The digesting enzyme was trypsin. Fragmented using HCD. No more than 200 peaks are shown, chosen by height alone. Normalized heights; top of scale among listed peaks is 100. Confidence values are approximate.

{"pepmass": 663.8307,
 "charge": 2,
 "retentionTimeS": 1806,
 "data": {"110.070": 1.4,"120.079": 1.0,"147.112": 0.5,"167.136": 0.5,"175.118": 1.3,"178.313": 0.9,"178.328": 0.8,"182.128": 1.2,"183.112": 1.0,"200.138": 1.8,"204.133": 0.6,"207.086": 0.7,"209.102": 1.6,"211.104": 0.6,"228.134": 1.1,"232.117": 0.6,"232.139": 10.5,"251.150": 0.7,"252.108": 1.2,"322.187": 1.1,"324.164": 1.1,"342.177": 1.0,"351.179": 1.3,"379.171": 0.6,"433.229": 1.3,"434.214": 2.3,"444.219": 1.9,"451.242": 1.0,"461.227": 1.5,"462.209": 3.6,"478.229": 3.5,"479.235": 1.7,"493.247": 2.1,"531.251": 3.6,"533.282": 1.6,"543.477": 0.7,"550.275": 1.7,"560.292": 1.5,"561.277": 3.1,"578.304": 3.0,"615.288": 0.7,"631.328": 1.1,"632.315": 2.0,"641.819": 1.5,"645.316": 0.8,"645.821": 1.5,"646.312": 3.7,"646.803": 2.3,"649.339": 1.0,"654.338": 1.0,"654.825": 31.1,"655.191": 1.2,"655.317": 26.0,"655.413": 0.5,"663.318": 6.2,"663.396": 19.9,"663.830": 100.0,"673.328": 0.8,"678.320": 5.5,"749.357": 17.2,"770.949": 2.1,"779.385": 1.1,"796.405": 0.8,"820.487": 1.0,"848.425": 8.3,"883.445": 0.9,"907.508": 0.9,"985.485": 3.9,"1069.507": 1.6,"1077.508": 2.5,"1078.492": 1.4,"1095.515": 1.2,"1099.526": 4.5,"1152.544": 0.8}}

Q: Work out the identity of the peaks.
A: 110.070 = Imm-H | 120.079 = Imm-F | 175.118 = y1 | 200.138 = a2 | 211.104 = b2-NH3 | 228.134 = b2 | 232.139 = y2 | 252.108 = internal NH | 324.164 = b3-H2O | 342.177 = b3 | 351.179 = internal VNH | 444.219 = y4 | 461.227 = b4-H2O | 462.209 = b4-NH3 | 493.247 = y9++ | 531.251 = y5 | 560.292 = b5-H2O | 561.277 = b5-NH3 | 578.304 = b5 | 631.328 = b6-H2O | 632.315 = b6-NH3 | 649.339 = b6 | 654.825 = parent-H2O++ | 655.317 = parent-NH3++ | 663.830 = parent++ | 678.320 = y6 | 749.357 = y7 | 779.385 = b7-NH3 | 796.405 = b7 | 848.425 = y8 | 883.445 = b8 | 985.485 = y9 | 1077.508 = b10-H2O | 1078.492 = b10-NH3 | 1095.515 = b10 | 1099.526 = y10 | 1152.544 = b11

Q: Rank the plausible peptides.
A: QVNHVAFSPDGR
Chance of being right: 99%
Could also be: none in contention

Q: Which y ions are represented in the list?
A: y1, y2, y4, y5, y6, y7, y8, y9 and y10.

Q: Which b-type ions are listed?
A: b2, b3, b5, b6, b7, b8, b10 and b11.